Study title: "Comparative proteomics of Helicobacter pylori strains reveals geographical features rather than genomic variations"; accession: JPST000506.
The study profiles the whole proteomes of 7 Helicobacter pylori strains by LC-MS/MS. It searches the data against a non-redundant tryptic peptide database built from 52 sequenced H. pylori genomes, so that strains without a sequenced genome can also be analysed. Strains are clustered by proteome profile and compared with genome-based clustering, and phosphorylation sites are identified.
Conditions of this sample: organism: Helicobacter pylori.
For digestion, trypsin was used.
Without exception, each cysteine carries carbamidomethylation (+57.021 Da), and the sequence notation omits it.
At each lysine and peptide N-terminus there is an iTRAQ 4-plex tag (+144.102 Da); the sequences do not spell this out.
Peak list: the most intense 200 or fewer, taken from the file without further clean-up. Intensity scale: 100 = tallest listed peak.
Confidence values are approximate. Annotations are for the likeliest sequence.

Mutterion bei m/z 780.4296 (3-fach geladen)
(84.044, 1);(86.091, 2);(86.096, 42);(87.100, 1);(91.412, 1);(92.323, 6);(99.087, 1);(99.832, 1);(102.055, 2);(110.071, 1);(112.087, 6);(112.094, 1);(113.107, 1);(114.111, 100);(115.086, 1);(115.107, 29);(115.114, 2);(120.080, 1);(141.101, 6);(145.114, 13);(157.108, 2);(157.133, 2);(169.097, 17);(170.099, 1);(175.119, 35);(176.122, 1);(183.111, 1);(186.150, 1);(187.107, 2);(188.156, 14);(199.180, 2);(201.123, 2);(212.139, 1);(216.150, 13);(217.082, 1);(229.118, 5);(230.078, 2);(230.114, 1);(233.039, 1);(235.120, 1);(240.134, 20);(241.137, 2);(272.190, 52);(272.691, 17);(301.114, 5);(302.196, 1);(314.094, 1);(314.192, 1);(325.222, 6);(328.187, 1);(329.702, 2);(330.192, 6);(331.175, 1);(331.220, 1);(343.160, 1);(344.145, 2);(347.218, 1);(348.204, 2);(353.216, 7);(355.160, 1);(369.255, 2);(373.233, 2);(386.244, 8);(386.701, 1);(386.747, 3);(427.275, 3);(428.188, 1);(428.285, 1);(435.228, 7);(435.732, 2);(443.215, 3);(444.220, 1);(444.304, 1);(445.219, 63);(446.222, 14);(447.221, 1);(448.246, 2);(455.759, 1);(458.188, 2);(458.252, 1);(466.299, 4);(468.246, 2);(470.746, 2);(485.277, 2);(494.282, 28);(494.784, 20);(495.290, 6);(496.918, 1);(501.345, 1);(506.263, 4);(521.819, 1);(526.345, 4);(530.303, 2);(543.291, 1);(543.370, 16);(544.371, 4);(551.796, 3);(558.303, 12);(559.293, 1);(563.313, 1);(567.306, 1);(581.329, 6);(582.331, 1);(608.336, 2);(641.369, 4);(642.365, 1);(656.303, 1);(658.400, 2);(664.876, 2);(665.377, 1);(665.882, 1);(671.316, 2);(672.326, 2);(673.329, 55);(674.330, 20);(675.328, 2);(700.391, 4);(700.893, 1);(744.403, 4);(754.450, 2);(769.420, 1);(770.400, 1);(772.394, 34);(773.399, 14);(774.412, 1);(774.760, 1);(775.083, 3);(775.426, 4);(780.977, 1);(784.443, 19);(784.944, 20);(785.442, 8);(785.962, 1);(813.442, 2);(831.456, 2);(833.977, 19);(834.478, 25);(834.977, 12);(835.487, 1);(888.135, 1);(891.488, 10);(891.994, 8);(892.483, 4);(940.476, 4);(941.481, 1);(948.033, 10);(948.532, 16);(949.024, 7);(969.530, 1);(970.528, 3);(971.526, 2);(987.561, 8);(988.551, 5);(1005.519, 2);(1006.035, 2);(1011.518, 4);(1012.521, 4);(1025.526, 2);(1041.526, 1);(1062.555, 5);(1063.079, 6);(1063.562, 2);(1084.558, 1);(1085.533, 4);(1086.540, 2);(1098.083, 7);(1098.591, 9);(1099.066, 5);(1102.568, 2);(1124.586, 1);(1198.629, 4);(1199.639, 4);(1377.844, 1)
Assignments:
imm(E-H2O): 84.04
imm(L/I): 86.10
imm(L/I) isotope: 87.10
imm(E): 102.06
imm(R-NH3): 112.09
tag reporter: 114.11
tag reporter: 115.11
tag reporter: 115.11
int PA-CO: 141.10
y1-H2O: 157.11
int PA: 169.10
int PA isotope: 170.10
y1: 175.12
y1 isotope: 176.12
int DI-CO: 201.12
b1: 216.15
int SE: 217.08
int DI: 229.12
int ND: 230.08
int PAA: 240.13
int PAA isotope: 241.14
y4++: 272.19
y4++ isotope: 272.69
a2: 302.20
y2-NH3: 314.19
int IDV: 328.19
y5++: 329.70
b2: 330.19
y2: 331.22
int NDI: 343.16
int DID: 344.15
int PAAL: 353.22
y6++: 386.24
y6++ isotope: 386.75
y3-NH3: 427.28
b3-NH3: 428.19
int DIDV: 443.22
int DIDV isotope: 444.22
y3: 444.30
b3: 445.22
b3 isotope: 446.22
b3 2nd isotope: 447.22
int NDID: 458.19
int PAALI: 466.30
y8-H2O++: 485.28
y8++: 494.28
y8++ isotope: 494.78
y8++ 2nd isotope: 495.29
y4-NH3: 526.35
a4: 530.30
y9-NH3++: 543.29
y4: 543.37
y4 isotope: 544.37
y9++: 551.80
b4: 558.30
int PAALID: 581.33
int PAALID isotope: 582.33
y10++: 608.34
y5-NH3: 641.37
b5-NH3: 656.30
y5: 658.40
y11++: 664.88
y11++ isotope: 665.38
y11++ 2nd isotope: 665.88
b5: 673.33
b5 isotope: 674.33
b5 2nd isotope: 675.33
y12++: 700.39
y12++ isotope: 700.89
a6: 744.40
y6-NH3: 754.45
b6: 772.39
b6 isotope: 773.40
p-H2O+++: 774.41
p-NH3+++: 774.76
y14++: 784.44
y14++ isotope: 784.94
y14++ 2nd isotope: 785.44
y15++: 833.98
y15++ isotope: 834.48
y15++ 2nd isotope: 834.98
y16++: 891.49
y16++ isotope: 891.99
b8: 940.48
b8 isotope: 941.48
y17++: 948.03
y17++ isotope: 948.53
y8-H2O: 969.53
y8-NH3: 970.53
y8-NH3 isotope: 971.53
y8: 987.56
b9: 1011.52
b9 isotope: 1012.52
y19++: 1062.56
y9-H2O: 1084.56
y9: 1102.57
b10: 1124.59
y10-NH3: 1198.63
y10-NH3 isotope: 1199.64
Candidate peptides:
* ANDIDVPAALIDSEIDVLRR (0.99)
Molecular formula: C98[13C]3H171N28[15N]O34 | Error: +2.4 ppm | Explained intensity: 83% | Backbone bonds with an ion: 17 of 19 | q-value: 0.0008 | Precursor neutral mass: 2338.267 Da